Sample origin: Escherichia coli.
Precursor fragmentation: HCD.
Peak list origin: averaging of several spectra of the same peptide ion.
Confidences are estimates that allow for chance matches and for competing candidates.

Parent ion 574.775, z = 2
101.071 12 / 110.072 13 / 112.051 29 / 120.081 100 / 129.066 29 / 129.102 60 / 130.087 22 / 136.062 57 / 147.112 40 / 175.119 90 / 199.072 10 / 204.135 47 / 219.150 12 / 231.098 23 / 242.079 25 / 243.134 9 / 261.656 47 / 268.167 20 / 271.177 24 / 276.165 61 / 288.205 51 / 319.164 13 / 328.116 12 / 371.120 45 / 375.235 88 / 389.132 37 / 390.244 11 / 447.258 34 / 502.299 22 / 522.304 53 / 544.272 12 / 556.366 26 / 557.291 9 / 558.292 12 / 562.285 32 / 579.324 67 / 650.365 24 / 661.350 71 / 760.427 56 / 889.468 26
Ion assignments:
ion	m/z
y1+ +K	147.112
y2+ +G	204.135
y3+ +D	319.164
y4+ +K	447.258
y5+ +D	562.285
y6+ +V	661.350
y7+ +V	760.427
y8+ +E	889.468
b3+ +DT[Carbamyl]E	389.132
y1-H2O+	129.102
y1-NH3+	130.087
y5-H2O+	544.272
b2-H2O+	242.079
b3-H2O+	371.120
Assignment: DT[Carbamyl]EVVDKDGK
Estimated probability: 99%
Protein's organism: Escherichia coli; Residues the ladder does not order: D1-T2